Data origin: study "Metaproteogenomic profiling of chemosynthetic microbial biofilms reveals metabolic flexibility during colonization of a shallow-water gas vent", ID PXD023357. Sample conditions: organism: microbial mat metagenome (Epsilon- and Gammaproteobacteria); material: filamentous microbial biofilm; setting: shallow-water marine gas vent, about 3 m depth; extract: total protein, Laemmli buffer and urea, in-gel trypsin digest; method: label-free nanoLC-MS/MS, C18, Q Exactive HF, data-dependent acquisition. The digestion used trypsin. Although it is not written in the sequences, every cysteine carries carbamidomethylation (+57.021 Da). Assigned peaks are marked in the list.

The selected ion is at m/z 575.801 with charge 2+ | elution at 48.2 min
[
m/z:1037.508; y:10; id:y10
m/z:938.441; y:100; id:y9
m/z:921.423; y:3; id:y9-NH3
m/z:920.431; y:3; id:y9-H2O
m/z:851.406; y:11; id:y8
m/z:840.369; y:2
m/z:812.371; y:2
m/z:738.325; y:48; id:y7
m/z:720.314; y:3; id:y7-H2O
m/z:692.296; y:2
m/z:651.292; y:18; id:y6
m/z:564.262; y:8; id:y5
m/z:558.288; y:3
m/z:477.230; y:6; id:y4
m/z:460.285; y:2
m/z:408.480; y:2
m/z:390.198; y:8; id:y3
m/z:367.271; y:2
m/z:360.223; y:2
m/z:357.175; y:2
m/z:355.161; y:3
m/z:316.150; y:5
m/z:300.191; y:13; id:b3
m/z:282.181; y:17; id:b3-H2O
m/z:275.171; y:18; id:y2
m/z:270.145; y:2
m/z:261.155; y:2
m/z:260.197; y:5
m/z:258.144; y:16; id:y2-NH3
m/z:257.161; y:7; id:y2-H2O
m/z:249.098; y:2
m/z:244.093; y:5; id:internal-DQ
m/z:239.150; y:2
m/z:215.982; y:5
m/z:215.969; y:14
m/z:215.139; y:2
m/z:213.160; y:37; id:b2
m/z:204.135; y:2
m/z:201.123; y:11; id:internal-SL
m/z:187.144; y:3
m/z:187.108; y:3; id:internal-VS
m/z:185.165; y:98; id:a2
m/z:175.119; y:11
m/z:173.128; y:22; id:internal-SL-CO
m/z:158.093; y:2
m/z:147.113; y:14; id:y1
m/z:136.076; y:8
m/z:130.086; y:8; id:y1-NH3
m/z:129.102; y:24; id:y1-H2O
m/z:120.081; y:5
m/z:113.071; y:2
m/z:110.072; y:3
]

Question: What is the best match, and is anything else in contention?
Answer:
  IVSLSSSSDQK (confidence 0.99)

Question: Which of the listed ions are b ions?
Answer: b2 and b3.

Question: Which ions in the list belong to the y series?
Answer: y1, y2, y3, y4, y5, y6, y7, y8, y9 and y10.

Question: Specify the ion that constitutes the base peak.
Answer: You are looking at y9 at m/z 938.441, which corresponds to the last 9 residues (SLSSSSDQK), charge 1+.